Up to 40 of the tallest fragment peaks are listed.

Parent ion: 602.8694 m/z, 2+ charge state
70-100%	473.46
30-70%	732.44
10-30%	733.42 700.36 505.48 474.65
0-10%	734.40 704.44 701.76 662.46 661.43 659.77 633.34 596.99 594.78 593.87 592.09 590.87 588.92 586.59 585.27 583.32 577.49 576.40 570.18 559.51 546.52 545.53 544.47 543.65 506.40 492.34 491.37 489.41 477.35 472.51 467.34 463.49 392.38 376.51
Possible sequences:
1. MFLLVGAPK[TMT6plex] - 0.95
Chemical formula: C55[13C]4H98N11[15N]O12S
Calculated mass: 1203.7252 Da
Intensity explained: 69%
From protein: Integrin alpha-V (Itgav, P43406)
Organism: Mus musculus
Neutral mass: 1203.724 Da
Residues the ladder does not order: M1-L3, V5-G6
Peaks accounted for: {"473.46": "y2", "732.44": "b7", "474.65": "y2+i", "700.36": "y5", "733.42": "b7+i", "505.48": "b4", "576.40": "a5", "376.51": "y1", "544.47": "y3", "661.43": "b6", "392.38": "b3", "545.53": "y3+i", "662.46": "b6+i"}

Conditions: Source organism: Mus musculus. Sample details: strain: C2C12; material: myoblast cells; treatment: APEX-galectin-1 proximity labeling; extract: streptavidin enrichment of biotinylated proteins. Digest: trypsin. Setup: Orbitrap Fusion, CID. Expect fragment mass errors of up to 0.5 m/z.